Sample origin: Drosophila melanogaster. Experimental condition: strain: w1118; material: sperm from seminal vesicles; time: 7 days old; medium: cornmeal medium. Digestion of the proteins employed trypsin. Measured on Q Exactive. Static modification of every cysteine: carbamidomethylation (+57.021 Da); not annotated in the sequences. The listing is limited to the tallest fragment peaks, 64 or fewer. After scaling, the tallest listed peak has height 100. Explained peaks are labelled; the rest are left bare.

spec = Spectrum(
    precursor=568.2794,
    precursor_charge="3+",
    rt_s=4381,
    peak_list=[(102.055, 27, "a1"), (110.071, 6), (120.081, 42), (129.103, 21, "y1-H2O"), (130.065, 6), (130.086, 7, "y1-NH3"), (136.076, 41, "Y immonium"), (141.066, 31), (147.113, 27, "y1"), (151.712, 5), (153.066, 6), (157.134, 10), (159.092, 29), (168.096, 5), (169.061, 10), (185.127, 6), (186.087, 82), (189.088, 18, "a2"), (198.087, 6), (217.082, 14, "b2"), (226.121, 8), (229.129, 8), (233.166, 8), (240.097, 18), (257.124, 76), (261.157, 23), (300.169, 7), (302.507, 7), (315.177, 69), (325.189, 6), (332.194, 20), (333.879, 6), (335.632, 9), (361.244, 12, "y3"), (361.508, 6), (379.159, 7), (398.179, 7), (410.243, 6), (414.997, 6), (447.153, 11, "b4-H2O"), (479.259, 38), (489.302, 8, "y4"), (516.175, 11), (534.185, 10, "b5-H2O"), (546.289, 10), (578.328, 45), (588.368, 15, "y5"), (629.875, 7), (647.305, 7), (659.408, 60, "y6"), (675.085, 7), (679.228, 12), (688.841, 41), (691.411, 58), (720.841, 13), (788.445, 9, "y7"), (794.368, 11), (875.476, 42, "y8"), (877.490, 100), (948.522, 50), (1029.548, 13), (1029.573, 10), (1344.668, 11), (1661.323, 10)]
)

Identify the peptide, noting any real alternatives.
ESTM(ox)SYISEAVQTLK
Match probability: 0.99
Alternative assignments: none

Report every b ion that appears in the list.
b2.

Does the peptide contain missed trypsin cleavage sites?
Count: 0.